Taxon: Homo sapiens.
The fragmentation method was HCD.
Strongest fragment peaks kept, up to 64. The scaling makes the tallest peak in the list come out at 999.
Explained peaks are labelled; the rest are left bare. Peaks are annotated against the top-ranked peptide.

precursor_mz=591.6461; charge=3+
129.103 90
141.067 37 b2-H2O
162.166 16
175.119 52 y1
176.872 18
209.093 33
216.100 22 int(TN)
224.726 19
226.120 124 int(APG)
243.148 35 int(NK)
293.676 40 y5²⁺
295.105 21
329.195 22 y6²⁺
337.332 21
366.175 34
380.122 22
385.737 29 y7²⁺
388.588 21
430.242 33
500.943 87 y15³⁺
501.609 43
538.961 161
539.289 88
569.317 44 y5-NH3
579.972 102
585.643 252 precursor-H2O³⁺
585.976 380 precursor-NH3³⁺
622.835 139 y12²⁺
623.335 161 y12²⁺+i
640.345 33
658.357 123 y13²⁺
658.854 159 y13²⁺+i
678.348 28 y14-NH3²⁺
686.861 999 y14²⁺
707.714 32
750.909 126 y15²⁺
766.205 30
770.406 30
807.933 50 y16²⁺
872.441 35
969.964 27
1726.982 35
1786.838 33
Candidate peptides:
1. GTNKGASQAGMLAPGTRR 0.99
Modified residues: none; Formula: C71H125N27O24S; Calculated monoisotopic mass: 1771.9111 Da; Precursor mass error: +3.0 ppm; Bonds covered: 9 of 17; Taxon: Homo sapiens; Precursor neutral mass: 1771.916 Da